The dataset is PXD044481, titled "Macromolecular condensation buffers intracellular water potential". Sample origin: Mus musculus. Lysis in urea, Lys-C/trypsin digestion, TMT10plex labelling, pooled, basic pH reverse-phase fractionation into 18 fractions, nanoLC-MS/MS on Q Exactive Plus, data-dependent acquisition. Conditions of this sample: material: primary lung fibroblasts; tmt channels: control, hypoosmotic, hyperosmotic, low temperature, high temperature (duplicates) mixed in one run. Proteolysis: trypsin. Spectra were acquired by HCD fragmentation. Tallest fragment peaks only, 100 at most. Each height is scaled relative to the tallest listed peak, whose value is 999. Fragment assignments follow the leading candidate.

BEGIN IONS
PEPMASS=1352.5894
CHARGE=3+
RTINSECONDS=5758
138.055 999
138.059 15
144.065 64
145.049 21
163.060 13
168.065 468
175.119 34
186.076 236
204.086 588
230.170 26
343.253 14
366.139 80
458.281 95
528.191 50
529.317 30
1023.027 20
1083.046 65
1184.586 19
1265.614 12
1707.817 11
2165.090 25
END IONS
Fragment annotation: 175.119 -> y1 +R, 343.253 -> b1 +[TMT6plex]-L, 458.281 -> b2 +D, 529.317 -> b3 +A, 138.055 -> HexNAc fragment, 144.065 -> HexNAc fragment, 168.065 -> HexNAc-2H2O, 186.076 -> HexNAc-H2O, 204.086 -> HexNAc, 366.139 -> HexHexNAc, 528.191 -> Hex2HexNAc, 1083.046 -> Y1^2, 1184.586 -> Y2^2, 1265.614 -> Y3^2, 2165.090 -> Y1, 230.170 -> whole tag
Possible sequences:
1) [TMT6plex]-LDAPTNLQFVNETDR carrying about 2093 Da of N-glycan of unsettled composition, taking the precursor as the M+1 isotope peak (90%)